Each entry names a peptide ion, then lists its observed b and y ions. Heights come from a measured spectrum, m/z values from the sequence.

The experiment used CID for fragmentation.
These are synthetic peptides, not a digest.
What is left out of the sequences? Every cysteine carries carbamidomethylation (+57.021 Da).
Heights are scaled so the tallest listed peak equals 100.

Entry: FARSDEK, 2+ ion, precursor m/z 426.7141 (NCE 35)
-----
m/z 147.113 (15) <y1>
m/z 239.611 (6) <y4^2+>
m/z 276.155 (18) <y2>
m/z 353.180 (27) <y6^2+>
m/z 462.246 (6) <b4>
m/z 577.273 (12) <b5>
m/z 705.353 (100) <y6>
m/z 706.315 (67) <b6>
-----

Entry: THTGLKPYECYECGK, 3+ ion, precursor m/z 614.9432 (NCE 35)
-----
m/z 239.114 (14) <b2>
m/z 340.162 (2) <b3>
m/z 364.165 (3) <y3>
m/z 493.208 (2) <y4>
m/z 510.267 (2) <b5>
m/z 514.264 (2) <b9^2+>
m/z 594.279 (18) <b10^2+>
m/z 603.234 (24) <y9^2+>
m/z 638.362 (1) <b6>
m/z 656.271 (3) <y5>
m/z 667.281 (6) <y10^2+>
m/z 723.823 (3) <y11^2+>
m/z 740.332 (1) <b12^2+>
m/z 752.334 (42) <y12^2+>
m/z 802.858 (100) <y13^2+>
m/z 816.302 (4) <y6>
m/z 945.344 (2) <y7>
m/z 1205.460 (7) <y9>
-----

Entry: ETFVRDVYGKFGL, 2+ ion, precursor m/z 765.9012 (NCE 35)
-----
m/z 231.098 (2) <b2>
m/z 336.192 (8) <y3>
m/z 342.689 (2) <y6^2+>
m/z 374.685 (4) <b6^2+>
m/z 378.166 (1) <b3>
m/z 392.224 (2) <y7^2+>
m/z 449.737 (1) <y8^2+>
m/z 464.287 (8) <y4>
m/z 477.234 (4) <b4>
m/z 521.308 (25) <y5>
m/z 527.788 (4) <y9^2+>
m/z 534.261 (9) <b9^2+>
m/z 577.322 (9) <y10^2+>
m/z 598.309 (10) <b10^2+>
m/z 633.336 (15) <b5>
m/z 650.856 (28) <y11^2+>
m/z 671.843 (97) <b11^2+>
m/z 684.372 (28) <y6>
m/z 700.354 (36) <b12^2+>
m/z 701.380 (41) <y12^2+>
m/z 748.362 (100) <b6>
m/z 783.440 (8) <y7>
m/z 847.431 (32) <b7>
m/z 898.467 (5) <y8>
m/z 1010.494 (59) <b8>
m/z 1054.568 (8) <y9>
m/z 1067.516 (29) <b9>
m/z 1153.636 (2) <y10>
m/z 1195.611 (32) <b10>
m/z 1300.705 (14) <y11>
-----

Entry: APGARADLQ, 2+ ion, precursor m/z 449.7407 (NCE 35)
-----
m/z 147.076 (15) <y1>
m/z 169.097 (6) <b2>
m/z 226.119 (2) <b3>
m/z 260.160 (9) <y2>
m/z 297.156 (2) <b4>
m/z 301.666 (10) <y5^2+>
m/z 320.164 (2) <b7^2+>
m/z 365.696 (3) <y7^2+>
m/z 375.187 (1) <y3>
m/z 376.706 (3) <b8^2+>
m/z 414.222 (100) <y8^2+>
m/z 524.294 (2) <b6>
m/z 602.326 (4) <y5>
m/z 639.321 (12) <b7>
m/z 673.363 (2) <y6>
m/z 730.384 (29) <y7>
m/z 752.405 (36) <b8>
m/z 827.437 (3) <y8>
-----

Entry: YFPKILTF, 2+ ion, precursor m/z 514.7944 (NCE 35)
-----
m/z 166.086 (4) <y1>
m/z 267.134 (3) <y2>
m/z 311.139 (45) <b2>
m/z 359.729 (14) <y6^2+>
m/z 432.255 (4) <b7^2+>
m/z 493.302 (3) <y4>
m/z 718.450 (100) <y6>
m/z 762.455 (3) <b6>
m/z 863.503 (7) <b7>
-----

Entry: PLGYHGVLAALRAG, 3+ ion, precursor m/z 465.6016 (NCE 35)
-----
m/z 211.144 (8) <b2>
m/z 244.153 (2) <y5^2+>
m/z 268.166 (1) <b3>
m/z 279.672 (2) <y6^2+>
m/z 284.648 (14) <b5^2+>
m/z 303.178 (8) <y3>
m/z 313.158 (29) <b6^2+>
m/z 336.214 (9) <y7^2+>
m/z 362.692 (100) <b7^2+>
m/z 414.259 (3) <y9^2+>
m/z 416.262 (33) <y4>
m/z 419.235 (49) <b8^2+>
m/z 431.229 (2) <b4>
m/z 454.753 (15) <b9^2+>
m/z 482.788 (9) <y10^2+>
m/z 487.299 (60) <y5>
m/z 490.272 (13) <b10^2+>
m/z 546.814 (2) <b11^2+>
m/z 558.336 (84) <y6>
m/z 564.320 (1) <y11^2+>
m/z 568.288 (6) <b5>
m/z 592.830 (98) <y12^2+>
m/z 625.309 (16) <b6>
m/z 649.372 (24) <y13^2+>
m/z 671.420 (62) <y7>
m/z 724.378 (19) <b7>
m/z 770.488 (4) <y8>
m/z 827.510 (8) <y9>
m/z 837.462 (5) <b8>
m/z 908.499 (2) <b9>
-----

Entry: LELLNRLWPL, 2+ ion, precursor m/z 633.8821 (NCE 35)
-----
m/z 229.155 (35) <y2>
m/z 243.134 (2) <b2>
m/z 356.218 (1) <b3>
m/z 415.234 (11) <y3>
m/z 469.302 (1) <b4>
m/z 512.819 (5) <y8^2+>
m/z 519.808 (8) <b8^2+>
m/z 528.318 (2) <y4>
m/z 568.335 (13) <b9^2+>
m/z 577.340 (4) <y9^2+>
m/z 684.419 (1) <y5>
m/z 739.446 (2) <b6>
m/z 798.462 (3) <y6>
m/z 852.530 (17) <b7>
m/z 911.546 (2) <y7>
m/z 1024.630 (3) <y8>
m/z 1038.609 (100) <b8>
-----

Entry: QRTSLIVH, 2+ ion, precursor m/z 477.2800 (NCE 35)
-----
m/z 156.077 (48) <y1>
m/z 237.127 (6) <b4^2+>
m/z 255.145 (20) <y2>
m/z 285.167 (2) <b2>
m/z 350.211 (1) <b6^2+>
m/z 368.229 (4) <y3>
m/z 386.215 (2) <b3>
m/z 399.745 (2) <b7^2+>
m/z 413.251 (1) <y7^2+>
m/z 568.345 (1) <y5>
m/z 586.331 (7) <b5>
m/z 669.393 (2) <y6>
m/z 699.415 (41) <b6>
m/z 798.483 (100) <b7>
-----

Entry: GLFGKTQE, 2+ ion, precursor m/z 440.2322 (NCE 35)
-----
m/z 148.060 (7) <y1>
m/z 171.113 (24) <b2>
m/z 276.119 (1) <y2>
m/z 318.181 (17) <b3>
m/z 355.179 (100) <y6^2+>
m/z 366.706 (2) <b7^2+>
m/z 375.203 (3) <b4>
m/z 377.167 (3) <y3>
m/z 411.721 (3) <y7^2+>
m/z 503.298 (3) <b5>
m/z 505.262 (4) <y4>
m/z 562.283 (51) <y5>
m/z 604.345 (3) <b6>
m/z 709.352 (98) <y6>
m/z 732.404 (23) <b7>
-----

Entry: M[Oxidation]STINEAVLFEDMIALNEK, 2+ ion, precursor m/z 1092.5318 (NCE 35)
-----
m/z 390.198 (16) <y3>
m/z 449.206 (2) <b4>
m/z 503.282 (12) <y4>
m/z 563.249 (3) <b5>
m/z 574.320 (32) <y5>
m/z 687.404 (10) <y6>
m/z 692.292 (7) <b6>
m/z 711.371 (1) <y12^2+>
m/z 763.329 (8) <b7>
m/z 811.411 (3) <y14^2+>
m/z 818.444 (11) <y7>
m/z 862.398 (16) <b8>
m/z 924.974 (1) <y16^2+>
m/z 933.471 (23) <y8>
m/z 975.482 (15) <b9>
m/z 1019.014 (2) <y18^2+>
m/z 1062.514 (47) <y9>
m/z 1122.550 (7) <b10>
m/z 1209.582 (77) <y10>
m/z 1251.593 (6) <b11>
m/z 1322.666 (100) <y11>
m/z 1366.620 (5) <b12>
m/z 1421.734 (28) <y12>
m/z 1492.772 (20) <y13>
m/z 1497.660 (3) <b13>
m/z 1610.744 (8) <b14>
m/z 1621.814 (8) <y14>
m/z 1681.781 (5) <b15>
m/z 1735.857 (13) <y15>
m/z 1794.865 (5) <b16>
m/z 1848.941 (2) <y16>
m/z 1908.908 (1) <b17>
-----

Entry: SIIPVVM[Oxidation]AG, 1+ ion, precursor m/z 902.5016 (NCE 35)
-----
m/z 294.112 (1) <y3>
m/z 393.180 (5) <y4>
m/z 510.329 (2) <b5>
m/z 589.301 (100) <y6>
m/z 609.397 (13) <b6>
m/z 702.385 (12) <y7>
m/z 756.432 (19) <b7>
m/z 815.470 (1) <y8>
m/z 827.470 (52) <b8>
-----

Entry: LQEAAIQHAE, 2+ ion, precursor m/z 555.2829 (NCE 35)
-----
m/z 219.098 (2) <y2>
m/z 242.150 (32) <b2>
m/z 356.156 (12) <y3>
m/z 371.193 (15) <b3>
m/z 442.230 (10) <b4>
m/z 446.238 (5) <b8^2+>
m/z 481.756 (22) <b9^2+>
m/z 484.215 (19) <y4>
m/z 498.741 (11) <y9^2+>
m/z 513.267 (15) <b5>
m/z 597.299 (31) <y5>
m/z 626.351 (12) <b6>
m/z 668.336 (30) <y6>
m/z 739.373 (36) <y7>
m/z 754.409 (8) <b7>
m/z 868.416 (100) <y8>
m/z 891.468 (6) <b8>
m/z 962.505 (4) <b9>
-----

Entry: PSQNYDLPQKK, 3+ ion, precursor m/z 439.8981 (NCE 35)
-----
m/z 147.113 (2) <y1>
m/z 185.092 (3) <b2>
m/z 250.663 (20) <y4^2+>
m/z 275.208 (2) <y2>
m/z 307.205 (100) <y5^2+>
m/z 313.151 (2) <b3>
m/z 364.719 (2) <y6^2+>
m/z 403.266 (3) <y3>
m/z 427.194 (13) <b4>
m/z 500.319 (60) <y4>
m/z 503.272 (5) <y8^2+>
m/z 567.301 (15) <y9^2+>
m/z 590.257 (3) <b5>
m/z 610.817 (59) <y10^2+>
m/z 613.403 (10) <y5>
m/z 705.284 (67) <b6>
m/z 728.430 (6) <y6>
m/z 818.368 (2) <b7>
-----

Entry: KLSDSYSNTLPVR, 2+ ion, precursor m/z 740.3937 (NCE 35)
-----
m/z 242.186 (5) <b2>
m/z 329.218 (3) <b3>
m/z 371.240 (49) <y3>
m/z 444.245 (29) <b4>
m/z 484.324 (18) <y4>
m/z 531.277 (3) <b5>
m/z 585.372 (13) <y5>
m/z 676.346 (11) <y12^2+>
m/z 694.341 (12) <b6>
m/z 699.415 (18) <y6>
m/z 781.373 (4) <b7>
m/z 786.447 (50) <y7>
m/z 895.416 (4) <b8>
m/z 949.510 (37) <y8>
m/z 996.463 (7) <b9>
m/z 1036.542 (89) <y9>
m/z 1109.547 (34) <b10>
m/z 1151.569 (21) <y10>
m/z 1238.601 (100) <y11>
m/z 1305.668 (9) <b12>
m/z 1351.685 (41) <y12>
-----